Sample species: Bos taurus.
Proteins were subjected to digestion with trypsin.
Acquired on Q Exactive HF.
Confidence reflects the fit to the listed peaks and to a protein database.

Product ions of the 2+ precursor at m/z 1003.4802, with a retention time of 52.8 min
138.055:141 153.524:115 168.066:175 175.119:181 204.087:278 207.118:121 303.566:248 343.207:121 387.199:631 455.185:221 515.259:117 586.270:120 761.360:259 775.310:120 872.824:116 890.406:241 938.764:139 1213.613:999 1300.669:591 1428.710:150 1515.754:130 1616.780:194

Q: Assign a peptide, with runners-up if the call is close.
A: SGGSTTSQSPLLETC[Propionamide]VPDR - 99%

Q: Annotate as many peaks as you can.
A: 175.119 y1, 387.199 y3, 761.360 y6, 775.310 b9-H2O, 890.406 y7, 1213.613 y10, 1300.669 y11, 1428.710 y12, 1515.754 y13, 1616.780 y14

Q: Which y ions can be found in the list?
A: y1, y3, y6, y7, y10, y11, y12, y13 and y14.

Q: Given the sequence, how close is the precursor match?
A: m/z calculated: 1003.4784. Resulting error: +1.8 ppm.

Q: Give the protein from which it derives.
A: Prothrombin (F2, P00735), residues 200 to 218.

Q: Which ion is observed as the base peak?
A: The peak at m/z 1213.613 belongs to y10, i.e. the last 10 residues (PLLETCVPDR), charge 1+.